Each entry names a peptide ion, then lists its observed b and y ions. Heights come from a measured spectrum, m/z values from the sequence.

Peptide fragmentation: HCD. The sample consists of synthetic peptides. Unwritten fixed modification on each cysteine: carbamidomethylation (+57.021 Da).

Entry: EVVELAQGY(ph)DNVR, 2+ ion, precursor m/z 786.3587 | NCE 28
ion at 175.119, 7 <y1+> / ion at 229.118, 60 <b2+> / ion at 328.187, 9 <b3+> / ion at 457.229, 15 <b4+> / ion at 570.313, 9 <b5+>
ion at 803.308, 81 <y6+> / ion at 1002.404, 100 <y8+> / ion at 1115.488, 45 <y9+> / ion at 1244.531, 13 <y10+>

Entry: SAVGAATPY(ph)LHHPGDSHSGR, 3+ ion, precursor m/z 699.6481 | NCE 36
ion at 159.076, 25 <b2+> / ion at 175.119, 3 <y1+> / ion at 232.140, 3 <y2+> / ion at 258.145, 9 <b3+> / ion at 315.166, 10 <b4+>
ion at 319.172, 3 <y3+> / ion at 386.203, 3 <b5+> / ion at 406.686, 12 <y8++> / ion at 456.231, 9 <y4+> / ion at 543.263, 31 <y5+>
ion at 770.328, 50 <y13++> / ion at 812.365, 100 <y8+> / ion at 820.852, 14 <y14++> / ion at 821.357, 12 <b16++> / ion at 856.370, 9 <y15++>
ion at 920.400, 10 <y17++> / ion at 949.423, 25 <y9+> / ion at 1086.482, 13 <y10+> / ion at 1199.566, 4 <y11+>

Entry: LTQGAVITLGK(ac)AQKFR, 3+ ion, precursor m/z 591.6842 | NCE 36
ion at 175.119, 10 <y1+> / ion at 215.139, 20 <b2+> / ion at 322.187, 10 <y2+> / ion at 325.193, 9 <y5++> / ion at 343.198, 2 <b3+>
ion at 410.245, 4 <y6++> / ion at 438.756, 18 <y7++> / ion at 450.282, 11 <y3+> / ion at 495.298, 23 <y8++> / ion at 545.822, 42 <y9++>
ion at 578.341, 14 <y4+> / ion at 602.364, 32 <y10++> / ion at 649.378, 33 <y5+> / ion at 651.898, 13 <y11++> / ion at 687.417, 5 <y12++>
ion at 715.928, 21 <y13++> / ion at 779.957, 3 <y14++> / ion at 819.484, 15 <y6+> / ion at 830.481, 3 <y15++> / ion at 876.505, 100 <y7+>
ion at 989.589, 47 <y8+> / ion at 1090.637, 84 <y9+> / ion at 1203.721, 36 <y10+> / ion at 1302.789, 9 <y11+> / ion at 1373.826, 1 <y12+>
ion at 1430.848, 5 <y13+>

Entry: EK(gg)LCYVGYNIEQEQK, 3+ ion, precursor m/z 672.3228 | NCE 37
ion at 147.113, 24 <y1+> / ion at 275.171, 36 <y2+> / ion at 372.188, 27 <b2+> / ion at 404.214, 23 <y3+> / ion at 485.272, 17 <b3+>
ion at 532.273, 40 <y4+> / ion at 645.302, 33 <b4+> / ion at 661.315, 100 <y5+> / ion at 774.399, 34 <y6+> / ion at 808.366, 44 <b5+>
ion at 888.442, 58 <y7+> / ion at 964.456, 15 <b7+> / ion at 1051.505, 15 <y8+> / ion at 1108.527, 39 <y9+>

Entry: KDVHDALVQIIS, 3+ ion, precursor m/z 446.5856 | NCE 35
ion at 106.050, 42 <y1+> / ion at 110.071, 6 <Imm-H> / ion at 219.134, 28 <y2+> / ion at 244.129, 3 <b2+> / ion at 298.145, 6 <b5++>
ion at 333.664, 25 <b6++> / ion at 343.198, 3 <b3+> / ion at 390.206, 84 <b7++> / ion at 439.740, 100 <b8++> / ion at 480.257, 9 <b4+>
ion at 503.769, 100 <b9++> / ion at 560.311, 8 <b10++> / ion at 595.283, 7 <b5+> / ion at 666.321, 19 <b6+> / ion at 779.405, 53 <b7+>
ion at 878.473, 57 <b8+> / ion at 1006.532, 42 <b9+> / ion at 1119.616, 2 <b10+>

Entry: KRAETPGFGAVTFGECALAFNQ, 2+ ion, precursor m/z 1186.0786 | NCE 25
ion at 147.076, 6 <y1+> / ion at 261.119, 12 <y2+> / ion at 285.203, 5 <b2+> / ion at 408.188, 13 <y3+> / ion at 479.225, 13 <y4+>
ion at 485.283, 13 <b4+> / ion at 586.331, 28 <b5+> / ion at 592.309, 11 <y5+> / ion at 823.377, 8 <y7+> / ion at 887.473, 12 <b8+>
ion at 890.428, 9 <b17++> / ion at 946.970, 60 <b18++> / ion at 982.488, 95 <b19++> / ion at 1009.441, 9 <y9+> / ion at 1015.532, 9 <b10+>
ion at 1056.023, 96 <b20++> / ion at 1113.044, 100 <b21++> / ion at 1114.600, 28 <b11+> / ion at 1122.031, 20 <y21++> / ion at 1156.509, 6 <y10+>
ion at 1215.648, 8 <b12+> / ion at 1257.557, 12 <y11+> / ion at 1362.716, 12 <b13+>

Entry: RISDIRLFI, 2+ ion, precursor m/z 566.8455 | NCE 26
ion at 132.102, 1 <y1+> / ion at 279.170, 4 <y2+> / ion at 371.222, 6 <b6++> / ion at 427.764, 3 <b7++> / ion at 472.251, 100 <b4+>
ion at 501.298, 8 <b8++> / ion at 548.355, 4 <y4+> / ion at 585.336, 1 <b5+> / ion at 661.440, 88 <y5+> / ion at 863.499, 3 <y7+>
ion at 976.583, 4 <y8+>

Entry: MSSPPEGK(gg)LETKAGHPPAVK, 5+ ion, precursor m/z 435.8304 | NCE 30
ion at 147.113, 36 <y1+> / ion at 159.113, 4 <y3++> / ion at 219.080, 11 <b2+> / ion at 246.181, 11 <y2+> / ion at 256.166, 58 <y5++>
ion at 306.112, 6 <b3+> / ion at 317.218, 4 <y3+> / ion at 324.695, 6 <y6++> / ion at 335.866, 7 <y10+++> / ion at 353.206, 3 <y7++>
ion at 388.724, 11 <y8++> / ion at 403.165, 13 <b4+> / ion at 414.271, 36 <y4+> / ion at 452.772, 12 <y9++> / ion at 497.288, 10 <y13+++>
ion at 500.217, 6 <b5+> / ion at 503.296, 21 <y10++> / ion at 511.324, 100 <y5+> / ion at 516.295, 14 <y14+++> / ion at 559.309, 13 <y15+++>
ion at 567.817, 12 <y11++> / ion at 591.660, 61 <y16+++> / ion at 624.011, 26 <y17+++> / ion at 624.359, 58 <y12++> / ion at 705.404, 12 <y7+>
ion at 745.428, 4 <y13++> / ion at 773.939, 11 <y14++> / ion at 776.441, 22 <y8+> / ion at 838.460, 6 <y15++> / ion at 886.986, 13 <y16++>

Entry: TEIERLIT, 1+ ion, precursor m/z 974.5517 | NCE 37
ion at 231.098, 100 <b2+> / ion at 233.150, 1 <y2+> / ion at 344.182, 39 <b3+> / ion at 473.224, 17 <b4+> / ion at 502.335, 25 <y4+>
ion at 629.325, 81 <b5+> / ion at 631.377, 4 <y5+> / ion at 742.409, 24 <b6+> / ion at 744.461, 26 <y6+> / ion at 855.493, 21 <b7+>
ion at 873.504, 47 <y7+>

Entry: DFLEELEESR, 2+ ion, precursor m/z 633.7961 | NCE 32
ion at 175.119, 11 <y1+> / ion at 262.151, 19 <y2+> / ion at 263.103, 66 <b2+> / ion at 376.187, 14 <b3+> / ion at 391.194, 12 <y3+>
ion at 505.229, 4 <b4+> / ion at 520.236, 25 <y4+> / ion at 633.320, 72 <y5+> / ion at 762.363, 64 <y6+> / ion at 891.405, 100 <y7+>
ion at 1004.490, 53 <y8+>

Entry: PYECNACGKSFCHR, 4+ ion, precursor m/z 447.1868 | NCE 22
ion at 175.119, 2 <y1+> / ion at 261.123, 5 <b2+> / ion at 312.178, 5 <y2+> / ion at 351.157, 7 <y8+++> / ion at 353.658, 7 <y5++>
ion at 374.836, 13 <y9+++> / ion at 390.166, 6 <b3+> / ion at 417.706, 2 <y6++> / ion at 446.216, 46 <y7++> / ion at 466.194, 2 <y11+++>
ion at 472.209, 5 <y3+> / ion at 509.208, 5 <y12+++> / ion at 526.232, 100 <y8++> / ion at 550.197, 9 <b4+> / ion at 561.750, 27 <y9++>
ion at 563.562, 12 <y13+++> / ion at 584.232, 2 <b10++> / ion at 618.772, 7 <y10++> / ion at 619.277, 5 <y4+> / ion at 664.240, 24 <b5+>
ion at 698.787, 5 <y11++> / ion at 706.309, 7 <y5+> / ion at 735.277, 7 <b6+> / ion at 763.308, 1 <y12++>

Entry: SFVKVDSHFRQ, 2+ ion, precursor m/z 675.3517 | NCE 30
ion at 147.076, 88 <y1+> / ion at 235.108, 62 <b2+> / ion at 303.178, 12 <y2+> / ion at 334.176, 21 <b3+> / ion at 450.246, 16 <y3+>
ion at 508.767, 67 <y8++> / ion at 558.301, 51 <y9++> / ion at 561.340, 22 <b5+> / ion at 587.305, 13 <y4+> / ion at 602.317, 20 <b10++>
ion at 674.337, 39 <y5+> / ion at 676.366, 19 <b6+> / ion at 789.364, 75 <y6+> / ion at 888.432, 100 <y7+> / ion at 900.457, 8 <b8+>
ion at 1016.527, 55 <y8+> / ion at 1115.596, 20 <y9+>

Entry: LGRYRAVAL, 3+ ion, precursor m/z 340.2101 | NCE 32
ion at 132.102, 39 <y1+> / ion at 171.113, 3 <b2+> / ion at 203.139, 6 <y2+> / ion at 323.693, 100 <b5++> / ion at 327.214, 5 <b3+>
ion at 359.211, 66 <b6++> / ion at 408.746, 55 <b7++> / ion at 444.264, 18 <b8++> / ion at 453.269, 9 <y8++> / ion at 490.277, 3 <b4+>
ion at 646.378, 2 <b5+> / ion at 717.415, 5 <b6+> / ion at 816.484, 13 <b7+>

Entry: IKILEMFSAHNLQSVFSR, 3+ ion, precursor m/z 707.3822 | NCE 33
ion at 175.119, 18 <y1+> / ion at 242.186, 84 <b2+> / ion at 262.151, 10 <y2+> / ion at 355.270, 55 <b3+> / ion at 409.219, 21 <y3+>
ion at 468.354, 7 <b4+> / ion at 508.288, 11 <y4+> / ion at 544.286, 39 <y9++> / ion at 579.804, 10 <y10++> / ion at 585.821, 7 <b10++>
ion at 595.320, 45 <y5+> / ion at 623.320, 28 <y11++> / ion at 642.842, 13 <b11++> / ion at 696.855, 34 <y12++> / ion at 723.378, 49 <y6+>
ion at 762.375, 46 <y13++> / ion at 826.896, 56 <y14++> / ion at 836.462, 43 <y7+> / ion at 883.438, 90 <y15++> / ion at 939.980, 100 <y16++>
ion at 950.505, 82 <y8+> / ion at 1004.028, 6 <y17++> / ion at 1033.575, 3 <b9+> / ion at 1087.564, 49 <y9+> / ion at 1158.601, 25 <y10+>
ion at 1245.633, 34 <y11+> / ion at 1284.677, 2 <b11+> / ion at 1392.702, 14 <y12+> / ion at 1523.742, 5 <y13+>